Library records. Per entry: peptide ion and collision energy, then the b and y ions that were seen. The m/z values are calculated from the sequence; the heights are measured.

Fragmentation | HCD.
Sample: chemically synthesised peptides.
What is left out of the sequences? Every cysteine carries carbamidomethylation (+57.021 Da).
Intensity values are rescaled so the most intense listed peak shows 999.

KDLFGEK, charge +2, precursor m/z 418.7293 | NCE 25
(147.11;240) y1
(244.13;140) b2
(276.16;30) y2
(333.18;110) y3
(480.25;170) y4
(504.28;30) b4
(561.30;10) b5
(593.33;430) y5
(690.35;180) b6
(708.36;999) y6

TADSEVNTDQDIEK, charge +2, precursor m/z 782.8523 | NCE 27
(147.11;70) y1
(173.09;290) b2
(276.16;120) y2
(288.12;310) b3
(375.15;110) b4
(389.24;70) y3
(504.19;250) b5
(504.27;90) y4
(531.26;10) y9²⁺
(603.26;160) b6
(632.33;120) y5
(696.81;20) y12²⁺
(717.30;30) b7
(732.33;10) y13²⁺
(747.35;190) y6
(818.35;20) b8
(848.40;280) y7
(933.38;10) b9
(962.44;999) y8
(1061.51;619) y9
(1176.47;20) b11
(1190.55;200) y10
(1277.59;230) y11
(1289.55;10) b12
(1392.61;260) y12

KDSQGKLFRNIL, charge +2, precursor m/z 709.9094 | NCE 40
(132.10;61) y1
(244.13;338) b2
(245.19;46) y2
(331.16;138) b3
(459.22;31) b4
(480.80;31) y8²⁺
(515.33;246) y4
(516.24;61) b5
(530.80;61) b9²⁺
(587.82;154) b10²⁺
(644.36;154) b11²⁺
(645.86;31) y11²⁺
(662.40;692) y5
(757.42;31) b7
(775.48;784) y6
(903.58;292) y7
(960.60;999) y8
(1088.66;215) y9
(1174.63;31) b10
(1175.69;430) y10
(1290.72;261) y11

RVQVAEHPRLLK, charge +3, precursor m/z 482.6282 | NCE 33
(147.11;240) y1
(256.18;30) b2
(260.20;50) y2
(277.67;40) b5²⁺
(313.72;40) y5²⁺
(382.25;210) y6²⁺
(384.24;160) b3
(410.72;310) b7²⁺
(483.30;649) b4
(529.38;30) y4
(537.30;240) b9²⁺
(554.34;220) b5
(593.84;150) b10²⁺
(626.43;999) y5
(650.39;280) b11²⁺
(683.38;919) b6
(763.49;140) y6
(820.44;60) b7
(892.54;80) y7
(963.57;40) y8

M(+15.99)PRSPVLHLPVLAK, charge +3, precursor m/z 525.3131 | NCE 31
(147.11;350) y1
(218.15;190) y2
(264.18;20) y5²⁺
(293.14;50) b5²⁺
(331.23;150) y3
(342.68;80) b6²⁺
(389.25;340) y7²⁺
(399.22;40) b7²⁺
(430.30;20) y4
(445.79;70) y8²⁺
(467.75;999) b8²⁺
(488.23;20) b4
(524.29;569) b9²⁺
(527.36;899) y5
(572.82;80) b10²⁺
(622.35;340) b11²⁺
(640.44;350) y6
(678.89;180) b12²⁺
(684.35;370) b6
(714.41;100) b13²⁺
(777.50;200) y7
(797.43;739) b7
(890.58;50) y8
(934.49;60) b8
(1047.58;90) b9

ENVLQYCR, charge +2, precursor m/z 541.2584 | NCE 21
(175.12;70) y1
(244.09;310) b2
(313.64;30) y4²⁺
(335.15;210) y2
(343.16;360) b3
(370.18;110) y5²⁺
(419.72;90) y6²⁺
(456.25;90) b4
(476.74;20) y7²⁺
(498.21;799) y3
(584.30;50) b5
(626.27;999) y4
(739.36;849) y5
(747.37;20) b6
(838.42;230) y6

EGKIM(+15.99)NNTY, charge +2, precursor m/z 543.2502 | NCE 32
(182.08;999) y1
(283.13;430) y2
(315.17;70) b3
(428.25;150) b4
(452.71;70) b8²⁺
(575.29;100) b5
(689.33;130) b6
(803.37;230) b7
(904.42;120) b8
(956.45;40) y8

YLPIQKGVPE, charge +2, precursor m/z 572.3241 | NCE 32
(148.06;60) y1
(245.11;999) y2
(277.15;130) b2
(374.21;10) b3
(434.25;699) y8²⁺
(490.79;20) y9²⁺
(529.30;70) y5
(657.36;190) y6
(770.44;70) y7
(800.47;30) b7
(867.49;310) y8
(899.53;80) b8